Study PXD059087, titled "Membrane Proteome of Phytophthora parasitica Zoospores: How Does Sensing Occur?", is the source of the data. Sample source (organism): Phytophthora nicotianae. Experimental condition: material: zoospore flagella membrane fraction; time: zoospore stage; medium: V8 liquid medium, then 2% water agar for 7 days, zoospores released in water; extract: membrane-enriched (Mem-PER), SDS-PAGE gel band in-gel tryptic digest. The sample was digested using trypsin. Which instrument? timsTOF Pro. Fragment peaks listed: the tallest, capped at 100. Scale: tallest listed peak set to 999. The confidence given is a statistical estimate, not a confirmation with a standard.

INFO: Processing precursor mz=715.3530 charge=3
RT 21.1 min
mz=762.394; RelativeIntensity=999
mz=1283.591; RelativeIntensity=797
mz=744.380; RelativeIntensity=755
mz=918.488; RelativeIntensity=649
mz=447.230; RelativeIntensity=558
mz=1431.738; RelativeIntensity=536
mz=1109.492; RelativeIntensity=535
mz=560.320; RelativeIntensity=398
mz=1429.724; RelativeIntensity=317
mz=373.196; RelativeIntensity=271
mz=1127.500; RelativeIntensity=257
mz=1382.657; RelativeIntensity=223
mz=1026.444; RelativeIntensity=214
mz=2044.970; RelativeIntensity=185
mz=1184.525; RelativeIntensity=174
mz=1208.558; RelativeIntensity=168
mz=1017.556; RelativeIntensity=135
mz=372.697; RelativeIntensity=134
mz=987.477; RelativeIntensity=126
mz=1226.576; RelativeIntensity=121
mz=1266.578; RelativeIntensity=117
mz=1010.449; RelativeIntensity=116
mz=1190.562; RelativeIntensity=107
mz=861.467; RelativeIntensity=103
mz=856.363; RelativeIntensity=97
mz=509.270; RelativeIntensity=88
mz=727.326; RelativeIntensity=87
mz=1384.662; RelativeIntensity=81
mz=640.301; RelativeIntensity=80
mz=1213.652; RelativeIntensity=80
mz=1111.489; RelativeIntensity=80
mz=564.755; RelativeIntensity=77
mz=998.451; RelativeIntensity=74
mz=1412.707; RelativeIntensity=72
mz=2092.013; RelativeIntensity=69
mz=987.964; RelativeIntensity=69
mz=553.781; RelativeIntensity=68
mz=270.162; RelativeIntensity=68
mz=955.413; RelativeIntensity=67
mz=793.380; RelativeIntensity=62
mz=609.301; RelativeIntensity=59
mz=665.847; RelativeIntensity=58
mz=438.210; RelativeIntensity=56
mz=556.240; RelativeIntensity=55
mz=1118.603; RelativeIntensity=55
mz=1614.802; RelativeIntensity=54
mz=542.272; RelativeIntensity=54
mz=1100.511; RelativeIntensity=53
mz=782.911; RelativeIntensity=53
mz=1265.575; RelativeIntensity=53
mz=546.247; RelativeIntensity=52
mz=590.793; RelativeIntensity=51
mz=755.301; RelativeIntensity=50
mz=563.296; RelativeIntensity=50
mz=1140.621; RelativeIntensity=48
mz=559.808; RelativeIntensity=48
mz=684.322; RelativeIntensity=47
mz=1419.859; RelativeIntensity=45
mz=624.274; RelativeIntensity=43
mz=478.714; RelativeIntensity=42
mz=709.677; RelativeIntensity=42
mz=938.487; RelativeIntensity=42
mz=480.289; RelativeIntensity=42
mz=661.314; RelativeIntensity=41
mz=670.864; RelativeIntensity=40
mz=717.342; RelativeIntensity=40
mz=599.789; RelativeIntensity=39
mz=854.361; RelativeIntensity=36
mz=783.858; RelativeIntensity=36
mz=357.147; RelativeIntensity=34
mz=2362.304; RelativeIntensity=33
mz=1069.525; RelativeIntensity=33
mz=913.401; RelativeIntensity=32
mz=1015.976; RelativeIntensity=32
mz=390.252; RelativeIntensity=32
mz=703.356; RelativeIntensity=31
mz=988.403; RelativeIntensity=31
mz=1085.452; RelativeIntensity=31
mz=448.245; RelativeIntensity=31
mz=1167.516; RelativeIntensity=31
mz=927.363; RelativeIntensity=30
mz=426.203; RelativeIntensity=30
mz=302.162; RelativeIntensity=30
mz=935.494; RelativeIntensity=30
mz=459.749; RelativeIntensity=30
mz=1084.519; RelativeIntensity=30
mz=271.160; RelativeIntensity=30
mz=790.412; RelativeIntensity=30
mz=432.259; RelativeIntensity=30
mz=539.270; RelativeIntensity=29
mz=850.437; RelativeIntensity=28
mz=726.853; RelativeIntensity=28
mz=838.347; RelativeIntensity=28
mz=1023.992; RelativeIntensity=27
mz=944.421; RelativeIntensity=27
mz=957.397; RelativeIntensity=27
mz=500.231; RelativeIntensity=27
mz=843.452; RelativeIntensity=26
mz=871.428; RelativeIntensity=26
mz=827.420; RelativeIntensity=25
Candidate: VASEGSHGETATVGVW[+15.9949]IGAGSR [very likely, 90%]
Mods: oxidation on W16
Calculated mass: 2143.0294 Da
Mass error: +3.6 ppm
Share of listed intensity explained: 60%
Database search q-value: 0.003
Stretches of unproven order: S3-E9, G18-R22
Fragment matches: 447.230 [y5]; 560.320 [y6]; 762.394 [y7]; 861.467 [y8]; 918.488 [y9]; 459.749 [y9(2+)]; 1017.556 [y10]; 509.270 [y10(2+)]; 1118.603 [y11]; 559.808 [y11(2+)]; 987.477 [y20(2+)]; 2044.970 [y21]; 854.361 [b9]; 955.413 [b10]; 1026.444 [b11]; 1127.500 [b12]; 1226.576 [b13]; 1283.591 [b14]; 1382.657 [b15]; 744.380 [y7-H2O]; 372.697 [y7-H2O(2+)]; 843.452 [y8-H2O]; 426.203 [b5-H2O]; 1109.492 [b12-H2O]; 1208.558 [b13-H2O]; 1265.575 [b14-H2O]; 783.858 [b16-H2O(2+)]; 709.677 [precursor-NH3(3+)]